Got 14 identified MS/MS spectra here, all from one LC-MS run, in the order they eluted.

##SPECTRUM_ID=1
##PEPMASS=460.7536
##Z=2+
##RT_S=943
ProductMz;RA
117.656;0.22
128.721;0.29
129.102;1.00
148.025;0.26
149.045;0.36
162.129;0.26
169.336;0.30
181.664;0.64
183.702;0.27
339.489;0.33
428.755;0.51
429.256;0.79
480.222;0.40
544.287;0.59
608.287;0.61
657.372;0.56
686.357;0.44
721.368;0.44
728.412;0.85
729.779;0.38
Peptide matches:
#1 KAIQSAM[Oxidation]R | 0.90
Ions assigned: [(480.22, "y4"), (608.29, "y5"), (721.37, "y6"), (544.29, "y5-CH4SO"), (657.37, "y6-CH4SO"), (428.76, "precursor-CH4SO(2+)")]

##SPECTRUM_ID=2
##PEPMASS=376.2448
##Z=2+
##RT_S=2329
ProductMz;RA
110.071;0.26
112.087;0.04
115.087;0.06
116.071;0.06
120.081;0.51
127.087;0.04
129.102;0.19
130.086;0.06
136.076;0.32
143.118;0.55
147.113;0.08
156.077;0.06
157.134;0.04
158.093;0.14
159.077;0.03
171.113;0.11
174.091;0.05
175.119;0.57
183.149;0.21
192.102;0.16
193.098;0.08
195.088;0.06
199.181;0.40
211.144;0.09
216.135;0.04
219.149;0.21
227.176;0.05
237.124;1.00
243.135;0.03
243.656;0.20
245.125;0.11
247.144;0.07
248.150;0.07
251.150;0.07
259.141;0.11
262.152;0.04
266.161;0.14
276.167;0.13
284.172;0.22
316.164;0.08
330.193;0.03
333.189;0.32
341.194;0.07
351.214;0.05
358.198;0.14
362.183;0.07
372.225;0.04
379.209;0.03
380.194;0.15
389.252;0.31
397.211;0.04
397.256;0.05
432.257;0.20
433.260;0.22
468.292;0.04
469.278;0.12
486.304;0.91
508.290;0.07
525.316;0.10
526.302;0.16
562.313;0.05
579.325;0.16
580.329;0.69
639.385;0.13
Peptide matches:
#1 LLAIGHK | 0.90
Ions assigned: [(147.11, "y1"), (284.17, "y2"), (341.19, "y3"), (525.32, "y5"), (227.18, "b2"), (129.10, "y1-H2O"), (130.09, "y1-NH3"), (266.16, "y2-H2O"), (508.29, "y5-NH3"), (199.18, "a2"), (110.07, "immonium H")]

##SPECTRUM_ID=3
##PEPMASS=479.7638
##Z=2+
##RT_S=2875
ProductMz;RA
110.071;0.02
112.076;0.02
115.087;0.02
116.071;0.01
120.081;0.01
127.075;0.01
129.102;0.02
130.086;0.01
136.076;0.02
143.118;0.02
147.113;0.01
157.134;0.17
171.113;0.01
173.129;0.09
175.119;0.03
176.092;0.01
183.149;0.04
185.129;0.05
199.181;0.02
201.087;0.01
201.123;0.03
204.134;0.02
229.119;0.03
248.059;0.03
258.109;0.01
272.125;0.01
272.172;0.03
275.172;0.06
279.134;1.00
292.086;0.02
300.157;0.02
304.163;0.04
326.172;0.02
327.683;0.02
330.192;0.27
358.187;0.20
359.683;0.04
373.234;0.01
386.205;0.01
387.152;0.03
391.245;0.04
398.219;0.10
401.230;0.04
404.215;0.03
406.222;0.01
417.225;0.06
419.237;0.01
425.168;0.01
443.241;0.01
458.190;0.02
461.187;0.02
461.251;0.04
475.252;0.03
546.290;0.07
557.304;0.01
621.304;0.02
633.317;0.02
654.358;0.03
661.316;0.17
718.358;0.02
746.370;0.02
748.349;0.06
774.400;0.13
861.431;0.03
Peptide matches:
#1 ALIDAAEAGK | 0.99
Ions assigned: [(147.11, "y1"), (204.13, "y2"), (275.17, "y3"), (404.22, "y4"), (475.25, "y5"), (546.29, "y6"), (661.32, "y7"), (774.40, "y8"), (185.13, "b2"), (129.10, "y1-H2O"), (130.09, "y1-NH3"), (386.21, "y4-H2O"), (157.13, "a2"), (258.11, "int(DAA)"), (272.13, "int(AAE)"), (300.16, "int(IDA)"), (387.15, "int(DAAE)")]

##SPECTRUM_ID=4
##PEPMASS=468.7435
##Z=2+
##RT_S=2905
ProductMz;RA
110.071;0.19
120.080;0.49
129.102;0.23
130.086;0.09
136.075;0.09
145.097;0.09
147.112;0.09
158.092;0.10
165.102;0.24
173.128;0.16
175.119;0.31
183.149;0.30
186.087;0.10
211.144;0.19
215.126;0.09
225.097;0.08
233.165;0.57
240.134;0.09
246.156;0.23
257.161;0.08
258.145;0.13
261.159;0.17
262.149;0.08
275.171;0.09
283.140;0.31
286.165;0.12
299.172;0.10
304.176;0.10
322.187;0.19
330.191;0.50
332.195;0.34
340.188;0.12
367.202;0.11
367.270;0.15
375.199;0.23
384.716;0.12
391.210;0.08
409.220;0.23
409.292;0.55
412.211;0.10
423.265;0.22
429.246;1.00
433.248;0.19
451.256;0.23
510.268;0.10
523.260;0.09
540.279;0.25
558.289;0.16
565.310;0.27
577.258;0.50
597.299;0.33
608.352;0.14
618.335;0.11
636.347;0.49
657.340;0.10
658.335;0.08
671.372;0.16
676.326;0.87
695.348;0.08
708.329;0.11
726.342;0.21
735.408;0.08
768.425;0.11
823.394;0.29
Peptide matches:
#1 LFVSDEAR | 0.99
Ions assigned: [(175.12, "y1"), (246.16, "y2"), (375.20, "y3"), (577.26, "y5"), (676.33, "y6"), (823.39, "y7"), (261.16, "b2"), (158.09, "y1-NH3"), (429.25, "b4-H2O"), (233.17, "a2"), (120.08, "immonium F")]
Likely also present: ALHSVGAPLEPGQK, 3+, precursor 468.59. Ions: y1 147.11, y2 275.17, b3 322.19, y3 332.20, b4 409.22, y5 558.29, b6 565.31, b7 636.35, y6 671.37, y7 768.43

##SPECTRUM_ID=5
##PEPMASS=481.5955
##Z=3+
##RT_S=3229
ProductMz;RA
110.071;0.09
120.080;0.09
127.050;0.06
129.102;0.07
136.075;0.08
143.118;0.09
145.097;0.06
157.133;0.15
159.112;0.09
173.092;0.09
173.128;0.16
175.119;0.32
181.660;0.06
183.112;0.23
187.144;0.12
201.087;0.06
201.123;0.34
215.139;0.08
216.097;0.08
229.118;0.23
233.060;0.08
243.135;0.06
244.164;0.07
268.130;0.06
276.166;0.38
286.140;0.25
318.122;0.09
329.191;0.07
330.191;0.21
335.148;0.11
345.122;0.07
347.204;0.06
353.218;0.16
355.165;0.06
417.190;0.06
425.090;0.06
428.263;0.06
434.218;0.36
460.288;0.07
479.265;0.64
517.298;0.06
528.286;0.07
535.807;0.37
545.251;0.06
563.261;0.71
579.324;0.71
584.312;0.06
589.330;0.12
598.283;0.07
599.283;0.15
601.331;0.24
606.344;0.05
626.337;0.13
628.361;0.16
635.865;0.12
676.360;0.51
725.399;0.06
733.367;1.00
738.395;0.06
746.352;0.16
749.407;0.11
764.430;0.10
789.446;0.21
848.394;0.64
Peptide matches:
#1 GDLSISQVSARPGR | 0.90
Ions assigned: [(175.12, "y1"), (329.19, "y3"), (479.27, "y9(2+)"), (535.81, "y10(2+)"), (579.32, "y11(2+)"), (635.87, "y12(2+)"), (286.14, "b3"), (626.34, "y6-NH3"), (725.40, "y7-NH3"), (268.13, "b3-H2O"), (355.17, "b4-H2O")]
Likely also present: LDGLEVC[Carbamidomethyl]R, 2+, precursor 481.24. Ions: b2 229.12, y2 335.15, y3 434.22, y4 563.26, y6 733.37, y7 848.39

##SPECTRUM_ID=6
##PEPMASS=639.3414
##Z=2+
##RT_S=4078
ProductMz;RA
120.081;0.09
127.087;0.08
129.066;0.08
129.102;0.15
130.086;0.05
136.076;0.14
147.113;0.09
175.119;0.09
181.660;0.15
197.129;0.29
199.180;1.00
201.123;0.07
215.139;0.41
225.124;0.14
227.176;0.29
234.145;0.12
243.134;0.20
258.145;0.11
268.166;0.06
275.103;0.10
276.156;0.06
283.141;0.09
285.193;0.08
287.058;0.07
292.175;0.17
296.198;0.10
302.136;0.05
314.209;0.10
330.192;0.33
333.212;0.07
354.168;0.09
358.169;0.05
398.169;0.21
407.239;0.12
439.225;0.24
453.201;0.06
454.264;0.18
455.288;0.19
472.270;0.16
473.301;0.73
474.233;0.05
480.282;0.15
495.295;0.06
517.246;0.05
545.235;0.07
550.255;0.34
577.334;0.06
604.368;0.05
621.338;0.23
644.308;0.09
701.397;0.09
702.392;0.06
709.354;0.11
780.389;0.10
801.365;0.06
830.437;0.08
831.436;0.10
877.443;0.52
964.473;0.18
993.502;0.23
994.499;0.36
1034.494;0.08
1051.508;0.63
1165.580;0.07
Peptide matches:
#1 LLSSPANDFVSK | 0.99
Ions assigned: [(147.11, "y1"), (234.15, "y2"), (333.21, "y3"), (480.28, "y4"), (709.35, "y6"), (780.39, "y7"), (877.44, "y8"), (439.23, "y8(2+)"), (964.47, "y9"), (1051.51, "y10"), (227.18, "b2"), (314.21, "b3"), (129.10, "y1-H2O"), (130.09, "y1-NH3"), (296.20, "b3-H2O"), (199.18, "a2"), (283.14, "int(PAN)"), (398.17, "int(PAND)"), (545.24, "int(PANDF)"), (644.31, "int(PANDFV)"), (120.08, "immonium F")]

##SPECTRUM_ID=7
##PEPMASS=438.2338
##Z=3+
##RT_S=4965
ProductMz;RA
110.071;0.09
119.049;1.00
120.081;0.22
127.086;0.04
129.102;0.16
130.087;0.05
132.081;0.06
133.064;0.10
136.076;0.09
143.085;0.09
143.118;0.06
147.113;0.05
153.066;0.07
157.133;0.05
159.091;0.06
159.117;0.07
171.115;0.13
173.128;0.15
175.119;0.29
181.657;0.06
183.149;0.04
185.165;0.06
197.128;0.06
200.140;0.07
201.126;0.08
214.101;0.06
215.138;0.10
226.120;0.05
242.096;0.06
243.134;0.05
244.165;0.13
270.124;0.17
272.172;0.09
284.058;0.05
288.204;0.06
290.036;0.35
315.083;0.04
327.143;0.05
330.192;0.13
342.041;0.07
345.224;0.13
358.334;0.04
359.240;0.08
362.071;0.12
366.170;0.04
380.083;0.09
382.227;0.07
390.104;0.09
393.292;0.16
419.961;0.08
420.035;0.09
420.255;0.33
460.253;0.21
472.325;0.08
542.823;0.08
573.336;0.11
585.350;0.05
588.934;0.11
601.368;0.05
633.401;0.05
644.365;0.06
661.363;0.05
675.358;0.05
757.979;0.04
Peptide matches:
#1 NPTGIDAALDAVR | 0.90
Ions assigned: [(175.12, "y1"), (345.22, "y3"), (460.25, "y4"), (573.34, "y5")]

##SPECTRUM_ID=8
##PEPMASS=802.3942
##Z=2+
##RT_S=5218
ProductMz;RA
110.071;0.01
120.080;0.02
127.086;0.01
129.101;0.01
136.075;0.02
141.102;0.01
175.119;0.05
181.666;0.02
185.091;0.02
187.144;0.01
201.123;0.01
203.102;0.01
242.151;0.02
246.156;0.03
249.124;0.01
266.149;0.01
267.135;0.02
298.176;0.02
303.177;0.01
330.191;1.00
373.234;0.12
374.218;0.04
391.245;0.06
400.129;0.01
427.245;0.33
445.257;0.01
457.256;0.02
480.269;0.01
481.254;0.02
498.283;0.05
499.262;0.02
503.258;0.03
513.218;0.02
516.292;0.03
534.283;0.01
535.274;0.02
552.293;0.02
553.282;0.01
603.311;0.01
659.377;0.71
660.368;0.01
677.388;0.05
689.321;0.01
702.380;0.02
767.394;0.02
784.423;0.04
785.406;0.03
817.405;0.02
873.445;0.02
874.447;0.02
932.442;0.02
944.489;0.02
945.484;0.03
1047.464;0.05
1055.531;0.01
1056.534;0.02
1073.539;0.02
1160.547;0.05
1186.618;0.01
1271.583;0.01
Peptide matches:
#1 TTLQIDDDVLEDAR | 0.90
Ions assigned: [(175.12, "y1"), (246.16, "y2"), (603.31, "y5"), (702.38, "y6"), (817.41, "y7"), (932.44, "y8"), (1047.46, "y9"), (1160.55, "y10"), (203.10, "b2"), (1271.58, "y11-NH3"), (185.09, "b2-H2O"), (298.18, "b3-H2O")]

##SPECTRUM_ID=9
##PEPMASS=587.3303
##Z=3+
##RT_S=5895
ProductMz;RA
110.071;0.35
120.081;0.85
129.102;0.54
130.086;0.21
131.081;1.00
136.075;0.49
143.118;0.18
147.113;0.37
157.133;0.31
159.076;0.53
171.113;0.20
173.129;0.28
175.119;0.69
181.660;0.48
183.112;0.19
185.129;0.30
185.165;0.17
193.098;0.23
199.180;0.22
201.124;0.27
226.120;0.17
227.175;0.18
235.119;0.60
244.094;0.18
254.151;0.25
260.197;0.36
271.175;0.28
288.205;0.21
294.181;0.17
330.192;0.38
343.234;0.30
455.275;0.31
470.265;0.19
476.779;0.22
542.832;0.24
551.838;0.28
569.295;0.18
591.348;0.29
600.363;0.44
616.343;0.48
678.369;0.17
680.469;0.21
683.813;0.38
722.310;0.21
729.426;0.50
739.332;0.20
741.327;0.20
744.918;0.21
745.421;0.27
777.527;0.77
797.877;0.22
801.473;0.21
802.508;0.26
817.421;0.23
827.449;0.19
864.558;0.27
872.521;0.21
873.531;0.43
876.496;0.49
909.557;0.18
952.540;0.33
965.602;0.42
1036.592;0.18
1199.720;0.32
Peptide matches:
#1 SALSAMPHTSPPPLILK | 0.99
Ions assigned: [(147.11, "y1"), (260.20, "y2"), (680.47, "y6"), (777.53, "y7"), (864.56, "y8"), (965.60, "y9"), (551.84, "y10(2+)"), (1199.72, "y11"), (600.36, "y11(2+)"), (744.92, "y14(2+)"), (159.08, "b2"), (129.10, "y1-H2O"), (130.09, "y1-NH3"), (542.83, "y10-H2O(2+)"), (254.15, "b3-H2O"), (131.08, "a2"), (110.07, "immonium H"), (745.42, "y14(2+) 13C")]

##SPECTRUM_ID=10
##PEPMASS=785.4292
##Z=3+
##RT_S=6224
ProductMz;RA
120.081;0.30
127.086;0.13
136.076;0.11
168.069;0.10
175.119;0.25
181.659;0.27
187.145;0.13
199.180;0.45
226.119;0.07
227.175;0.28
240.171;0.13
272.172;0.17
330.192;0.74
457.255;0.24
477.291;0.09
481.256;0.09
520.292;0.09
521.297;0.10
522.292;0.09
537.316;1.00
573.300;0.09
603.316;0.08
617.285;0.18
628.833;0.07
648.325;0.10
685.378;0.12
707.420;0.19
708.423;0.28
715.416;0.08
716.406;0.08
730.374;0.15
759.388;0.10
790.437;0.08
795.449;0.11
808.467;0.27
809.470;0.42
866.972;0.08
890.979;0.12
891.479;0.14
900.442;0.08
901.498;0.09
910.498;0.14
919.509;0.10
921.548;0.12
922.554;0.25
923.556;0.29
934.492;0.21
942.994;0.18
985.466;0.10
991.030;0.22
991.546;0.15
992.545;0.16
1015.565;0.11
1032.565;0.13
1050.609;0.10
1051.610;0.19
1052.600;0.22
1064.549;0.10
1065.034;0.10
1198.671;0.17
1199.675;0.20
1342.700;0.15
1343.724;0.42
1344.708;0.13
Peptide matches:
#1 ILM[Oxidation]LSSNNILSPASGRPLAMPR | 0.90
Ions assigned: [(175.12, "y1"), (272.17, "y2"), (790.44, "y15(2+)"), (890.98, "y17(2+)"), (934.49, "y18(2+)"), (991.03, "y19(2+)"), (1064.55, "y20(2+)"), (227.18, "b2"), (1051.61, "b10-CH4SO"), (199.18, "a2"), (891.48, "y17(2+) 13C")]
Likely also present: LLGSFELTGIPPAPR, 2+, precursor 784.45. Ions: y5 537.32, y7 707.42, y8 808.47, y9 921.55

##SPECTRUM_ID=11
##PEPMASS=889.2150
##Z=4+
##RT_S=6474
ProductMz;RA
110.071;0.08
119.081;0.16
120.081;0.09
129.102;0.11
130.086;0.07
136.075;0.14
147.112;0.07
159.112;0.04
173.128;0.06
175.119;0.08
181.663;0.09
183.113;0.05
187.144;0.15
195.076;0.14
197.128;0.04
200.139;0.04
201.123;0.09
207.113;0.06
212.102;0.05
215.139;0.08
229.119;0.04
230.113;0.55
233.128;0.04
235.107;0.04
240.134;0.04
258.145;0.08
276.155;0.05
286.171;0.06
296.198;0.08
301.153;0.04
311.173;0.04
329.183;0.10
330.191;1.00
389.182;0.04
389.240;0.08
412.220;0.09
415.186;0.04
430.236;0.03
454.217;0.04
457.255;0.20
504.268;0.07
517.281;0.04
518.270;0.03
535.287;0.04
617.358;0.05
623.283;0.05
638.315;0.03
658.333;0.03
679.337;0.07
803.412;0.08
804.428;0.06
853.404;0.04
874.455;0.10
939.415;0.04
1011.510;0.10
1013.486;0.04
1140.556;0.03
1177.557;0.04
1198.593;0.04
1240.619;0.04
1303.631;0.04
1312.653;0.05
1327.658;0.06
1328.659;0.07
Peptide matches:
#1 TQVTIAYEDNVPVRLDTVVISTQHAADIDLEK | 0.90
Ions assigned: [(147.11, "y1"), (276.16, "y2"), (389.24, "y3"), (504.27, "y4"), (617.36, "y5"), (803.41, "y7"), (874.46, "y8"), (1011.51, "y9"), (1240.62, "y11"), (1327.66, "y12"), (230.11, "b2"), (329.18, "b3"), (430.24, "b4"), (129.10, "y1-H2O"), (130.09, "y1-NH3"), (258.15, "y2-H2O"), (212.10, "b2-H2O"), (311.17, "b3-H2O"), (412.22, "b4-H2O"), (296.20, "int(VPV)"), (415.19, "int(ADID)"), (110.07, "immonium H"), (136.08, "immonium Y"), (1328.66, "y12 13C")]

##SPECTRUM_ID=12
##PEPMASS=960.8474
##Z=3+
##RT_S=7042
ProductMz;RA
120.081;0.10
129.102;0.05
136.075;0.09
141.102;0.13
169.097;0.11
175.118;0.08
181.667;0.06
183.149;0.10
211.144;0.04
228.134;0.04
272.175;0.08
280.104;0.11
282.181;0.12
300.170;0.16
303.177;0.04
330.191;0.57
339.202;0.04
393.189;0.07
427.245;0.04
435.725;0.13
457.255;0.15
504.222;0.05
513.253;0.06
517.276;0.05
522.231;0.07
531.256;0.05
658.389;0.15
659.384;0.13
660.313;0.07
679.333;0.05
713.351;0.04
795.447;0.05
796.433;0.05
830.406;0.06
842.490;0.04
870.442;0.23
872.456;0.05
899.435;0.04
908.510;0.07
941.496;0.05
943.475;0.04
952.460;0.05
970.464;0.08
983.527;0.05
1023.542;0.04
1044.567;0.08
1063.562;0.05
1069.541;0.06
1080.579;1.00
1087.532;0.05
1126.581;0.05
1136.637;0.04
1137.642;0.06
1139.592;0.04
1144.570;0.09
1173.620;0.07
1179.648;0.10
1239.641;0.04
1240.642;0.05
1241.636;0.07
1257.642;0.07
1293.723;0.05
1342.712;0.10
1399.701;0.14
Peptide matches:
#1 AGAMTVAEVSAVGLPAIYVPLPIGNGEQR | 0.90
Ions assigned: [(175.12, "y1"), (303.18, "y2"), (660.31, "y6"), (870.44, "y8"), (435.73, "y8(2+)"), (983.53, "y9"), (1080.58, "y10"), (1179.65, "y11"), (1342.71, "y12"), (531.26, "b6"), (830.41, "b9"), (1144.57, "b13"), (1257.64, "b14"), (1063.56, "y10-NH3"), (513.25, "b6-H2O"), (899.44, "b10-H2O"), (970.46, "b11-H2O"), (1069.54, "b12-H2O"), (1239.64, "b14-H2O"), (141.10, "int(PA-CO)"), (169.10, "int(PA)"), (183.15, "int(LP-CO)"), (211.14, "int(LP)"), (228.13, "int(AVG)"), (282.18, "int(LPA)"), (339.20, "int(GLPA)"), (136.08, "immonium Y"), (1240.64, "b14-H2O 13C"), (1241.64, "b14-H2O 13C2")]

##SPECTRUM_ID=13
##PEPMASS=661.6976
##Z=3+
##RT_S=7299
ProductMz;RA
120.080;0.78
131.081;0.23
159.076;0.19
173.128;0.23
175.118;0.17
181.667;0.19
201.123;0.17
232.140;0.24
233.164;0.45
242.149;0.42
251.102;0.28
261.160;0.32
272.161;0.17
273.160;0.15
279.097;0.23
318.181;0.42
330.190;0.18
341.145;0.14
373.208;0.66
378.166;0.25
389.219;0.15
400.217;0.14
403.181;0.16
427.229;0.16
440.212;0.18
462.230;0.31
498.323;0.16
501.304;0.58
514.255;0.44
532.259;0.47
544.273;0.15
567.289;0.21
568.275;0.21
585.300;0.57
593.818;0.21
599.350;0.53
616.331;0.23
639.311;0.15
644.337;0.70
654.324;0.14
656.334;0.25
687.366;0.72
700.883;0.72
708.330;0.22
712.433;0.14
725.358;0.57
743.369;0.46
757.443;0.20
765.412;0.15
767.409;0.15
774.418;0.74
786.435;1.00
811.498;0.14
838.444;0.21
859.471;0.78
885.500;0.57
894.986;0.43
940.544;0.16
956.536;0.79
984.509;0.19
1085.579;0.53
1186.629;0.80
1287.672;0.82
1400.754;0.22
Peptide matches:
#1 DYVIPQDVIEVIPDVLR | 0.90
Ions assigned: [(175.12, "y1"), (599.35, "y5"), (712.43, "y6"), (811.50, "y7"), (940.54, "y8"), (279.10, "b2"), (378.17, "b3"), (251.10, "a2")]
Likely also present: SALQNAASIAGLFLTTEAVVADKPEK, 4+, precursor 661.86. Ions: b2 159.08, b3 272.16, y3 373.21, b4 400.22, y4 501.30, b6 585.30, y5 616.33, b7 656.33, y6 687.37, b8 743.37, y7 786.44, y8 885.50, y9 956.54, b11 984.51, y10 1085.58, y11 1186.63, y12 1287.67, y13 1400.75

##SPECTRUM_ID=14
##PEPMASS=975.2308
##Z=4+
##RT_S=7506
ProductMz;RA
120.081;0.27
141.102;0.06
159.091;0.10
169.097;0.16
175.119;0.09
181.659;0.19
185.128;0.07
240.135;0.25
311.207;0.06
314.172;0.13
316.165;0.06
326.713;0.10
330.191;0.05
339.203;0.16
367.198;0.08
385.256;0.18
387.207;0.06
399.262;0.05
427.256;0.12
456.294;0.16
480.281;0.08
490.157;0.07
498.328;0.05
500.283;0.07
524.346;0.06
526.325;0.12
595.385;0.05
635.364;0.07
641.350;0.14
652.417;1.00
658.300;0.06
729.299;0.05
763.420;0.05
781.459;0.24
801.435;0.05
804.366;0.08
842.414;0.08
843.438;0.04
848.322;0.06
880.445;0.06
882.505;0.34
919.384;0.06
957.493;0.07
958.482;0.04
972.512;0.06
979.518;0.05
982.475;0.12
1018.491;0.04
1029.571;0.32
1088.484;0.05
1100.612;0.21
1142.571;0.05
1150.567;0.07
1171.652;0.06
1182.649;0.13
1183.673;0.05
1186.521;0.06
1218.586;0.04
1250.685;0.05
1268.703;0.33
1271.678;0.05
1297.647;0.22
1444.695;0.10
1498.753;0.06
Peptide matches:
#1 LAELVDPDEPAFFPAAVWTAC[Carbamidomethyl]VDDPAAFTEPVAPLR | 0.99
Ions assigned: [(175.12, "y1"), (385.26, "y3"), (456.29, "y4"), (652.42, "y6"), (326.71, "y6(2+)"), (781.46, "y7"), (882.51, "y8"), (1029.57, "y9"), (1100.61, "y10"), (1171.65, "y11"), (1268.70, "y12"), (1498.75, "y14"), (185.13, "b2"), (314.17, "b3"), (427.26, "b4"), (526.33, "b5"), (641.35, "b6"), (982.48, "b9"), (1150.57, "b11"), (1444.70, "b13"), (1250.69, "y12-H2O"), (399.26, "a4"), (498.33, "a5"), (141.10, "int(PA-CO)"), (169.10, "int(PA)"), (240.14, "int(PAA)"), (316.17, "int(PAF)"), (339.20, "int(PAAV)"), (387.21, "int(VWT)"), (120.08, "immonium F"), (159.09, "immonium W")]

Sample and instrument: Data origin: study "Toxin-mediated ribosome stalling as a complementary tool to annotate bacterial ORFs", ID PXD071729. Source species: Mycobacterium tuberculosis H37Rv. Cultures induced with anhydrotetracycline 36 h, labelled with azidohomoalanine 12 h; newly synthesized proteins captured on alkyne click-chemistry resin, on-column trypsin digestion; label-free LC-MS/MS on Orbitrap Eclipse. Peptides were generated by digestion with trypsin. Mass spectrometer used: Orbitrap Eclipse.